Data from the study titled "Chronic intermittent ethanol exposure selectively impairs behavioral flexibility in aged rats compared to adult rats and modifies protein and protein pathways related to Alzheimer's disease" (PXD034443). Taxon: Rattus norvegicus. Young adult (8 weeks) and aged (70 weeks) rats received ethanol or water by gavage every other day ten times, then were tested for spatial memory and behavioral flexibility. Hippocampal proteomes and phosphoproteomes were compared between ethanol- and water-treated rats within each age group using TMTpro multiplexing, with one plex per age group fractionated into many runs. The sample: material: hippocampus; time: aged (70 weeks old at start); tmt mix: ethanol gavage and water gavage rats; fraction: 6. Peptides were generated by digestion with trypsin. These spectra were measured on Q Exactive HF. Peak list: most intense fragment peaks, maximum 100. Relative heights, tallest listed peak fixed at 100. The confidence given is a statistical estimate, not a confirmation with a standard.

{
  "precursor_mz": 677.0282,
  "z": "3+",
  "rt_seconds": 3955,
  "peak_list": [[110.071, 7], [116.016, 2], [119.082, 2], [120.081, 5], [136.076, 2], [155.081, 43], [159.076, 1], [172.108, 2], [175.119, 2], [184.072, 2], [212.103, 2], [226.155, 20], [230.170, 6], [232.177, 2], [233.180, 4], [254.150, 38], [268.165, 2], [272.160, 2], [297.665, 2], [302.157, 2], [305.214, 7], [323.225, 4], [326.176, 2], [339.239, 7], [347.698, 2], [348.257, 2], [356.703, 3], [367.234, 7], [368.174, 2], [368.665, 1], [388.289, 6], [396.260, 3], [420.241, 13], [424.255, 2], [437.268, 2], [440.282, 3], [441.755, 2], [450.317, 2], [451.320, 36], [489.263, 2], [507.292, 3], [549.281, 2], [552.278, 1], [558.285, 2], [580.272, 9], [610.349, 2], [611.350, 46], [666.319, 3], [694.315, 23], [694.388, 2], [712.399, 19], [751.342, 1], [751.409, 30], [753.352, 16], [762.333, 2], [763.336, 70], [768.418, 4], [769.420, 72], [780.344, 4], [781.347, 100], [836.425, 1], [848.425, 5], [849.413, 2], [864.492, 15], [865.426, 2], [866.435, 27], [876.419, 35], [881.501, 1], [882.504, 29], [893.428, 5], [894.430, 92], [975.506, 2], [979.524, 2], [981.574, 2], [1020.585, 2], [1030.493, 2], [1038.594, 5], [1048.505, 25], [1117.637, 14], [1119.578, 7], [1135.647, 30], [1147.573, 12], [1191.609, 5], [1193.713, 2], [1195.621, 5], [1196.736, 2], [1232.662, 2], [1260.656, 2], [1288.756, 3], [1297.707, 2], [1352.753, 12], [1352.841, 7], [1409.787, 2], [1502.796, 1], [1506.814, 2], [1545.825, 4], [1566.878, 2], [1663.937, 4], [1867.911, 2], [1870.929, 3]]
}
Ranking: {"(+304.21)-DC(+57.02)NSLPGVLGTC(+57.02)K(+304.21)": "moderate", "(+304.21)-DC(+57.02)NSIPGVLGTC(+57.02)K(+304.21)": "very weak"}
The sequence fits with Ile and with Leu.
Measured neutral mass: 2028.063 Da
Matched peaks (first sequence):
| m/z | ion |
|---|---|
| 155.081 | int. PG |
| 159.076 | int. GT |
| 254.150 | int. PGV |
| 268.165 | int. LPG |
| 272.160 | int. LGT |
| 297.665 | y2-NH3++ |
| 305.214 | cleaved tag |
| 347.698 | y3-H2O++ |
| 356.703 | y3++ |
| 367.234 | int. LPGV |
| 420.241 | b1 |
| 424.255 | int. PGVLG |
| 441.755 | y5++ |
| 451.320 | y1 |
| 552.278 | a2 |
| 580.272 | b2 |
| 611.350 | y2 |
| 666.319 | a3 |
| 694.315 | b3 |
| 694.388 | y3-H2O |
| 712.399 | y3 |
| 751.409 | y4-H2O |
| 753.352 | a4 |
| 763.336 | b4-H2O |
| 769.420 | y4 |
| 781.347 | b4 |
| 864.492 | y5-H2O |
| 866.435 | a5 |
| 876.419 | b5-H2O |
| 882.504 | y5 |
| 894.430 | b5 |
| 981.574 | y6 |
| 1020.585 | y7-H2O |
| 1030.493 | b7-H2O |
| 1038.594 | y7 |
| 1048.505 | b7 |
| 1117.637 | y8-H2O |
| 1119.578 | a8 |
| 1135.647 | y8 |
| 1147.573 | b8 |
| 1232.662 | a9 |
| 1260.656 | b9 |